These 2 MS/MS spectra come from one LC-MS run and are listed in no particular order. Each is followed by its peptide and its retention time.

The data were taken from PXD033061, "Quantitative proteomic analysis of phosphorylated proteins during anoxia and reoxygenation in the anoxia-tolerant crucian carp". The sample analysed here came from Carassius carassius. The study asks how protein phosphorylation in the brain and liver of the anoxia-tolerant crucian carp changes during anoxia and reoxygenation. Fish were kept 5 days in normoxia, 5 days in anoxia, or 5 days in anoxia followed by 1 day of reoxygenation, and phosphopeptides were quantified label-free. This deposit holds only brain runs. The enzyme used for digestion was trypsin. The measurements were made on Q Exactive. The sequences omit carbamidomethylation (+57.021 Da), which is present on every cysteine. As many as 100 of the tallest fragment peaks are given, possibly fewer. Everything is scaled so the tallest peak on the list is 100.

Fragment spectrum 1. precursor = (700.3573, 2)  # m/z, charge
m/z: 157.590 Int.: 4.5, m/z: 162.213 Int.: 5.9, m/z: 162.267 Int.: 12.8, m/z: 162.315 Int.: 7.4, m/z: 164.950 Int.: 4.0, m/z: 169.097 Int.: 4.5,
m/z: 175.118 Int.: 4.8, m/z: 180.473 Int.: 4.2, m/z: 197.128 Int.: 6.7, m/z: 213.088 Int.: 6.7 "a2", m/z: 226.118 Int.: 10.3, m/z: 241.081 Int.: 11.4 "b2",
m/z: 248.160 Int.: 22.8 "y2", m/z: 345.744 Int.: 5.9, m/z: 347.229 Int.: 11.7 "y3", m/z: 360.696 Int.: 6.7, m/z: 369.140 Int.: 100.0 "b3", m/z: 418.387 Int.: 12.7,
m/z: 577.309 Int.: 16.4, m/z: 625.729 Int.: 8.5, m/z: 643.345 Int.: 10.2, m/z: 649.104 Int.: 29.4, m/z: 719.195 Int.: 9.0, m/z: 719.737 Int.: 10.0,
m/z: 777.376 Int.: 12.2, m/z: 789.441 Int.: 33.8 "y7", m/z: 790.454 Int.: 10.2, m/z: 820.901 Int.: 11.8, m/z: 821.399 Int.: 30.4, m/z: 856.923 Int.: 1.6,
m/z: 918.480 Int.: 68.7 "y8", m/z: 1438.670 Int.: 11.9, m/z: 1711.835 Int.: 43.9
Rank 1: [Gln->pyro-Glu]-QEQIENQTVVTK
Posterior probability: 0.99
tR = 57.1 min

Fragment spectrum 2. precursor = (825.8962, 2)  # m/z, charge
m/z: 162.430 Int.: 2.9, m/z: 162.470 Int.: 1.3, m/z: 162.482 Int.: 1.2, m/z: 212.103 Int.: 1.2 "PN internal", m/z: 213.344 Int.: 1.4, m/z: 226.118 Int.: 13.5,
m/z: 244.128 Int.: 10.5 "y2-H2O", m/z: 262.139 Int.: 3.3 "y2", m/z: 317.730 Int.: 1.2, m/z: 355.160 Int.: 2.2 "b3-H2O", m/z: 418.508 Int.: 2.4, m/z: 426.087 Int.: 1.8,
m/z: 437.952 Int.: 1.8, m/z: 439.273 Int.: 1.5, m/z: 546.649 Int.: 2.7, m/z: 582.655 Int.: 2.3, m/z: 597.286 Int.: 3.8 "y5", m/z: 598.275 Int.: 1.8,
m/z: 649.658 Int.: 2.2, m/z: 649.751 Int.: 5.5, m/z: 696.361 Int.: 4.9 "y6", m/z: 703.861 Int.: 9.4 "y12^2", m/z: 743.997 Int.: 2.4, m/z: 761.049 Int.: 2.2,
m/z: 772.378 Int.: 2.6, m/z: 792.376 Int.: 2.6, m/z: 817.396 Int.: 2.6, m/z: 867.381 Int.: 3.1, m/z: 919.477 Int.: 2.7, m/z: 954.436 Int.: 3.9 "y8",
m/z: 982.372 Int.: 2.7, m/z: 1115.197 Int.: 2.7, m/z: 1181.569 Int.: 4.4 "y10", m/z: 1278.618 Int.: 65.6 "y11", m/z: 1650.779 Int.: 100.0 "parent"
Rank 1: [Acetyl]-SDKPNLEEVTSFDK
Posterior probability: 0.99
tR = 85.6 min